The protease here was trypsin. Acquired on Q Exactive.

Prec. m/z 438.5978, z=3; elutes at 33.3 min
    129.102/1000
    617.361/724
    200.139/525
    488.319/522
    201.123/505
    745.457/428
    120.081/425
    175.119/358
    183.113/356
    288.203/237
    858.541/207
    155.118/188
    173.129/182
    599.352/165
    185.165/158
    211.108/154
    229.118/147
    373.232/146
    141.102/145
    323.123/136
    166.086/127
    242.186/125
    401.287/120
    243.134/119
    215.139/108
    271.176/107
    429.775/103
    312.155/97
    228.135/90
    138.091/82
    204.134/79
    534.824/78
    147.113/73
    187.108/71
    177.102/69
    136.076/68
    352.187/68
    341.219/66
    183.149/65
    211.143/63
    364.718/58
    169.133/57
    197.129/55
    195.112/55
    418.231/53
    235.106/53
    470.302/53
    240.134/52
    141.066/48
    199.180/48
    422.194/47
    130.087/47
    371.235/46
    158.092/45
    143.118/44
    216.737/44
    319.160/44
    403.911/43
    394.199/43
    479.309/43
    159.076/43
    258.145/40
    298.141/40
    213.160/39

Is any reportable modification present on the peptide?
Negative.

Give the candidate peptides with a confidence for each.
* NLEVLKESIIR [0.99]

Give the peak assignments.
y5 617.361 | a2 200.139 | y4 488.319 | int. SI 201.123 | y6 745.457 | y1 175.119 | int. SI-H2O 183.113 | y2 288.203 | y7 858.541 | int. SI-CO 173.129 | y5-H2O 599.352 | int. VL-CO 185.165 | b2-NH3 211.108 | int. EV 229.118 | y6 2+ 373.232 | int. LK 242.186 | y3 401.287 | int. LE 243.134 | int. LE-CO 215.139 | y2-NH3 271.176 | y7 2+ 429.775 | b2 228.135 | y9-H2O 2+ 534.824 | y6-NH3 2+ 364.718 | int. KE-H2O 240.134 | y1-NH3 158.092 | y8 2+ 479.309 | int. KE 258.145 | int. VL 213.160

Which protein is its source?
26S proteasome regulatory subunit RPN2 (AA0117_g11112, A0A177E5A1, Alternaria alternata), residues 236 to 246.